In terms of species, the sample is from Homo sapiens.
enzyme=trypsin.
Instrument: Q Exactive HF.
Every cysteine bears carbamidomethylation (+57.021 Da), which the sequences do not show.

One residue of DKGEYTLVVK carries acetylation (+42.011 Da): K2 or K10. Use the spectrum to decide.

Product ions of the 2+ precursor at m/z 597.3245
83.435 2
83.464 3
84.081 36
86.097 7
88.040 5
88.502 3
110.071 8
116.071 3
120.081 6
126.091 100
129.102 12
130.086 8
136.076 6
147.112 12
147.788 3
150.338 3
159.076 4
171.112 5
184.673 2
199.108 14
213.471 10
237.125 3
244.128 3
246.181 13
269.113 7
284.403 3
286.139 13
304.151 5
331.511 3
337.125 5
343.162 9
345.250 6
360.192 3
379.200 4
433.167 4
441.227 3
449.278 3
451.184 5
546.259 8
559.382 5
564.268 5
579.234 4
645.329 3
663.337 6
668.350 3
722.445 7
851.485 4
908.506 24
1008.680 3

It is K2, and not K10, that fits y2 at 246.181, b2 at 286.139 and y8 at 908.506. DK(ac)GEYTLVVK, modified at K2.

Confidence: very high, 98%
Assignments: imm K-NH3 84.081 | imm L/I 86.097 | a1 88.040 | imm K(ac)-NH3 126.091 | y1-H2O 129.102 | y1-NH3 130.086 | imm Y 136.076 | y1 147.112 | y2 246.181 | b2-NH3 269.113 | b2 286.139 | b3 343.162 | y3 345.250 | internal GEYT 451.184 | y5 559.382 | y6 722.445 | y7 851.485 | y8 908.506